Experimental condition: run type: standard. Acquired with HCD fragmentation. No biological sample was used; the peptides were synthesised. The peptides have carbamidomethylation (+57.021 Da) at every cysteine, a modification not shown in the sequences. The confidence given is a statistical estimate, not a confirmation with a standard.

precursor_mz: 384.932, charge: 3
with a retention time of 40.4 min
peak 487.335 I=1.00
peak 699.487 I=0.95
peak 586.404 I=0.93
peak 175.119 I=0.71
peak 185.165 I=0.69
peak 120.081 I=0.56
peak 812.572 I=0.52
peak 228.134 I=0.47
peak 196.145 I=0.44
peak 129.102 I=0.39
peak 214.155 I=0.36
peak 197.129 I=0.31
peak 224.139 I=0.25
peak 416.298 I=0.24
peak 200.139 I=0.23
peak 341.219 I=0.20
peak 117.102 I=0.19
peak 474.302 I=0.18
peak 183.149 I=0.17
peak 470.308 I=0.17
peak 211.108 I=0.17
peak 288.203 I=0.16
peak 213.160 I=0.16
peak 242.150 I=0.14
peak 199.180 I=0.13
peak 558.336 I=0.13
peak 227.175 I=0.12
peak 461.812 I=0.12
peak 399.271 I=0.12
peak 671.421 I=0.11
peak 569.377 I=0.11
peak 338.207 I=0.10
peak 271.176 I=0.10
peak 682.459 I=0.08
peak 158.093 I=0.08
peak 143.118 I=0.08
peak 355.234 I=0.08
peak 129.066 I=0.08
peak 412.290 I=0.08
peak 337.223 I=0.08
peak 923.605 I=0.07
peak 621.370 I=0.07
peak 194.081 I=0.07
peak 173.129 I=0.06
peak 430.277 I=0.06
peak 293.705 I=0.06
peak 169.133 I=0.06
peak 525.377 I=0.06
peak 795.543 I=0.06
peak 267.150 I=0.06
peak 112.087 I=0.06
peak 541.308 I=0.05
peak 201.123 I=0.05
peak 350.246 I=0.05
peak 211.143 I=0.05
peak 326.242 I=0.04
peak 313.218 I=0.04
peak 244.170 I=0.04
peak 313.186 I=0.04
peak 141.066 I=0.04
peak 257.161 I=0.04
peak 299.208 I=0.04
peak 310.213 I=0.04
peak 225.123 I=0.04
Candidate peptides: {"IVQLLVAKLR": "99%"}
Modifications: none
Share of listed intensity explained: 66%
Backbone bonds with an ion: 8 of 9
Observed mass: 1151.774 Da
Residues the ladder does not order: I1-V2
Marked peaks: 175.119 y(1), 288.203 y(2), 416.298 y(3), 487.335 y(4), 244.170 y(4)(2+), 586.404 y(5), 293.705 y(5)(2+), 699.487 y(6), 350.246 y(6)(2+), 812.572 y(7), 213.160 b(2), 341.219 b(3), 158.093 y(1)-NH3, 271.176 y(2)-NH3, 399.271 y(3)-NH3, 200.139 y(3)-NH3(2+), 470.308 y(4)-NH3, 569.377 y(5)-NH3, 682.459 y(6)-NH3, 795.543 y(7)-NH3, 923.605 y(8)-NH3, 185.165 a(2), 199.180 internal LL-CO, 214.155 internal QL-CO, 227.175 internal LL, 228.134 internal VQ, 242.150 internal QL, 299.208 internal VAK, 326.242 internal LLV, 355.234 internal QLL, 412.290 internal LVAK, 112.087 Imm-R-NH3